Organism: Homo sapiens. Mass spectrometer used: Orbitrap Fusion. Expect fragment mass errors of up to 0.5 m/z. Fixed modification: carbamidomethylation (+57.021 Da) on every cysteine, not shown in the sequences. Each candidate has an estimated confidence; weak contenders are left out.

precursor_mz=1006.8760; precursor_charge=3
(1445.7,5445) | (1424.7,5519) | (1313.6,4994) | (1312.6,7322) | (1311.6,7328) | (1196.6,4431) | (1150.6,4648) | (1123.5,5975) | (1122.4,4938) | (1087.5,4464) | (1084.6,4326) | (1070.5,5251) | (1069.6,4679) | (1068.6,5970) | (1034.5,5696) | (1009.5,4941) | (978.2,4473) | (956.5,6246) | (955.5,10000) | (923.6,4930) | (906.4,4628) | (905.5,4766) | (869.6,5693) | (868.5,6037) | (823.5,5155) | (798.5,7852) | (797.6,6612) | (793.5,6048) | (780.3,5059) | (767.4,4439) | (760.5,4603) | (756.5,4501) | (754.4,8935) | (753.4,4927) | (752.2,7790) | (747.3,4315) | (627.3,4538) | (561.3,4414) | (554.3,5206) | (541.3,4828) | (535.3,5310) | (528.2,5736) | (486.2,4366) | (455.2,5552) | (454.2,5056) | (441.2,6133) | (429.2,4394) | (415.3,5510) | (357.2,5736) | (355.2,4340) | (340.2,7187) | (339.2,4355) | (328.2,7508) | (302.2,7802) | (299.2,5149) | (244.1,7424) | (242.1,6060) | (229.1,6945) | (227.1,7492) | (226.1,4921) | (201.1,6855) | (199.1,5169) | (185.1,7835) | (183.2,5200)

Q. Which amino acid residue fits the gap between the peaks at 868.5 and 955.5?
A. It works out to 87.0, which fits serine (S) (residue mass 87.0).

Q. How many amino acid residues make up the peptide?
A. Residue count: 27.

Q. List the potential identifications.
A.
1. SK[Label:13C(6)15N(2)]LDQGGVIQDFINALDQLSNPELLFK[Label:13C(6)15N(2)] | near certain, 99%

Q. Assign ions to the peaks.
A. y8 = 955.5; y6 = 754.4; y2 = 302.2; y11 = 1311.6; y11 isotope = 1312.6; y8 isotope = 956.5; y7 = 868.5; y9 = 1068.6; y4 = 528.2; b10 = 1034.5; y12 = 1424.7; y3 = 415.3; y9 isotope = 1069.6; y10 = 1196.6

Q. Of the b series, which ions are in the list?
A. b10.

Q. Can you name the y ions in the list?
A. y2, y3, y4, y6, y7, y8, y9, y10, y11 and y12.

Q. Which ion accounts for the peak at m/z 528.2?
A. Assignment for m/z 528.2: y4, i.e. the last 4 residues (LLFK), charge 1+.

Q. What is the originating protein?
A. DNA-dependent protein kinase catalytic subunit (PRKDC, P78527), residues 3560 to 3586.